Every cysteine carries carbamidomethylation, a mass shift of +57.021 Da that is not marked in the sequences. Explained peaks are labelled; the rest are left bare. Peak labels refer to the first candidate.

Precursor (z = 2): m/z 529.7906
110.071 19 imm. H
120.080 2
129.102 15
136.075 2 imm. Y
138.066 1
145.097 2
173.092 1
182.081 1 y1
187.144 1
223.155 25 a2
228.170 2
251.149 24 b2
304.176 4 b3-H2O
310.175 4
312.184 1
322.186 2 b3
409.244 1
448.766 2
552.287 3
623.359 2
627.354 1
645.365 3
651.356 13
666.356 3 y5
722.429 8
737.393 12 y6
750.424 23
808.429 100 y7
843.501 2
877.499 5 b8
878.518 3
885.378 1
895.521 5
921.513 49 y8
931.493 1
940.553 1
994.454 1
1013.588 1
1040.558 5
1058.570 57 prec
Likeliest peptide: HLAASRLQY - confident
Chemical formula: C47H75N15O13; Calculated monoisotopic mass: 1057.5669 Da; Bond coverage: 5 of 8; Observed mass: 1057.567 Da; Order taken from the database: S5-Q8

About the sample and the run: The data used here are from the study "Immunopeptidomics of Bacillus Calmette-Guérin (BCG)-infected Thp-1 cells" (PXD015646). No protease digestion was performed before the peptides were measured. The spectra were recorded on Orbitrap Fusion Lumos.